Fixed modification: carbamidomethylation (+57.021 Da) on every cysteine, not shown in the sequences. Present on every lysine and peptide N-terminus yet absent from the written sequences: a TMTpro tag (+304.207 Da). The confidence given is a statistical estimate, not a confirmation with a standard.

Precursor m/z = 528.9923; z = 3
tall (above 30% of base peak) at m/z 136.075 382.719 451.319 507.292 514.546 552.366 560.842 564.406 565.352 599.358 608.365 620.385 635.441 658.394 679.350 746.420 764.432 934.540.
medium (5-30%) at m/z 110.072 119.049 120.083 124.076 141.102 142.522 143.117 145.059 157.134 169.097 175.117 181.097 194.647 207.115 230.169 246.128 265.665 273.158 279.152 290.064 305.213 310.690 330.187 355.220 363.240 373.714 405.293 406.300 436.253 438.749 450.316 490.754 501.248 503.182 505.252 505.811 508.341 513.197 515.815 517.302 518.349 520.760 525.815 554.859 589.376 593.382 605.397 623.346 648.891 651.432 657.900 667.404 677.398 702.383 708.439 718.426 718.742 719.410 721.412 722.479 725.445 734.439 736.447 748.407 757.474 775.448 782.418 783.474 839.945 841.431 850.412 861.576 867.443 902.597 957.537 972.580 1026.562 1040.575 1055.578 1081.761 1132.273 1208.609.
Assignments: 451.32 (y1) | 552.37 (y2) | 651.43 (y3) | 722.48 (y4) | 436.25 (b1) | 507.29 (b2) | 620.39 (b3) | 677.40 (b4) | 764.43 (b5) | 934.54 (b7) | 746.42 (b5-H2O) | 305.21 (intact tag)
Sequences that fit: {"MALGSVAVTK": "confident"}
PTMs: only the fixed ones; Molecular formula: C58[13C]14H127N13[15N]4O19S; Source protein: Transgelin-3 (TAGLN3, Q9UI15); Position in protein: 130-139; Precursor neutral mass: 1583.955 Da; Cleavage: one end was not made by the enzyme; Order not shown by the fragments: none

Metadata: The sample derives from Homo sapiens. Sample conditions: run type: fraction series; material: spinal cord tissue; extract: high-pH reversed-phase peptide fraction; fraction: 28. Peptides were produced with trypsin as the protease. Mass spectrometer: Orbitrap Astral. Fragmentation method: HCD.